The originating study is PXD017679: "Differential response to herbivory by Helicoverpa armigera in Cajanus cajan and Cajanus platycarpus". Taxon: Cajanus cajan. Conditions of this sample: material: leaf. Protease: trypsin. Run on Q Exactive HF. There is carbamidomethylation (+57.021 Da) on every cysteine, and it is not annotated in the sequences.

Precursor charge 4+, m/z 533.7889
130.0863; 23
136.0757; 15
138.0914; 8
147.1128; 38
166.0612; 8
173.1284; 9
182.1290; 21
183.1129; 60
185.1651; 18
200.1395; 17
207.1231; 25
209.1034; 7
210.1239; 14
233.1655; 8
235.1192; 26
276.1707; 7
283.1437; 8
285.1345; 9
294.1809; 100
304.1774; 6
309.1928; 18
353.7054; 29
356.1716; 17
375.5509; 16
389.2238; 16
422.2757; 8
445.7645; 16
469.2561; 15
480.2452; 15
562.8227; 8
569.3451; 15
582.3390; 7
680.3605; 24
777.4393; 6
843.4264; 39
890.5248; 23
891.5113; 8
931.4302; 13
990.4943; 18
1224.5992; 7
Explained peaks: y1 (147.1128), y2 (294.1809), y4 (480.2452), y6 (680.3605), y7 (843.4264), y8 (990.4943), y10 (1224.5992), y1-NH3 (130.0863), y2-H2O (276.1707), b2-H2O (210.1239), b3-H2O (309.1928), b4-H2O (422.2757), b5-H2O (569.3451), b6-H2O²⁺ (353.7054), b7-H2O (777.4393), b7-H2O²⁺ (389.2238), b8-H2O (890.5248), b8-NH3 (891.5113), b8-H2O²⁺ (445.7645), b10-H2O²⁺ (562.8227), a2 (200.1395), int. PH-CO (207.1231), int. HA (209.1034), int. PH (235.1192), int. FH (285.1345), int. FHA (356.1716), int. LFHA (469.2561), immonium Y (136.0757)
Suggested sequence: QVVLFHALPHFYSLADFK - 0.90
Share of listed intensity explained: 76% | Backbone bonds with an ion: 7 of 17 | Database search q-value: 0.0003 | Species: Cajanus cajan | Order taken from the database: Q1-L8, P9-H10, S13-L14, A15-D16